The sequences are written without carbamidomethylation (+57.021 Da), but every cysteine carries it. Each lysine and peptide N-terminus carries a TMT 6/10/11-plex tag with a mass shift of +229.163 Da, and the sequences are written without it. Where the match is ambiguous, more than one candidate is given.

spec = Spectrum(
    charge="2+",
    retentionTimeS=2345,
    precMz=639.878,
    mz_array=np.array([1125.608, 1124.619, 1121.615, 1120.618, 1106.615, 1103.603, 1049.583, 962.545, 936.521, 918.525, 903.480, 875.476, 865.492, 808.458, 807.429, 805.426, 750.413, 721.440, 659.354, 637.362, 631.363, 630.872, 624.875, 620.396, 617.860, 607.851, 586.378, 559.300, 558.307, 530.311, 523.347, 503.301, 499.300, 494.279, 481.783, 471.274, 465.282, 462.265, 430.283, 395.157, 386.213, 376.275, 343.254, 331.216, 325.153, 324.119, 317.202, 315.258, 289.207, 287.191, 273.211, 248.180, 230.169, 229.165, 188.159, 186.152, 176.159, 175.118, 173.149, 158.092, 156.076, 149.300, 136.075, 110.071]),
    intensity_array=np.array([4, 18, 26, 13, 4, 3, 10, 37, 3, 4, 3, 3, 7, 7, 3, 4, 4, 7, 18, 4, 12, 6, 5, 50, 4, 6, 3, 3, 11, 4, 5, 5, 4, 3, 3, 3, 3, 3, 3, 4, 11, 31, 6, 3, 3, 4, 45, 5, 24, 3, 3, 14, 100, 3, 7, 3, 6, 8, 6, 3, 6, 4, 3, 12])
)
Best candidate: SPGSTPFK (confidence 99%)
Formula: C53[13C]8H97N11[15N]2O16
Monoisotopic mass: 1277.7385 Da
Explained intensity: 59%
Cleavages seen: 7 of 7
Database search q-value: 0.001
Source protein: LIM and calponin homology domains-containing protein 1 (Limch1, Q3UH68)
Measured neutral mass: 1277.741 Da
Interpreted peaks: 230.169: cleaved tag, 289.207: a1, 317.202: b1, 376.275: y1, 471.274: b3, 481.783: y7++, 523.347: y2, 530.311: a4, 558.307: b4, 620.396: y3, 630.872: parent-H2O++, 631.363: parent-NH3++, 659.354: b5, 721.440: y4, 865.492: y6, 875.476: a7, 903.480: b7, 962.545: y7

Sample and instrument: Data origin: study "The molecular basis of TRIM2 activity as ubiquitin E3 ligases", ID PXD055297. The study covers Homo sapiens and Mus musculus. Sample details: method: TMT isobaric labelling, high pH reversed-phase fractionation, nanoLC-MS/MS DDA; fraction: fraction 3. Proteins were digested with trypsin. Fragmentation: HCD.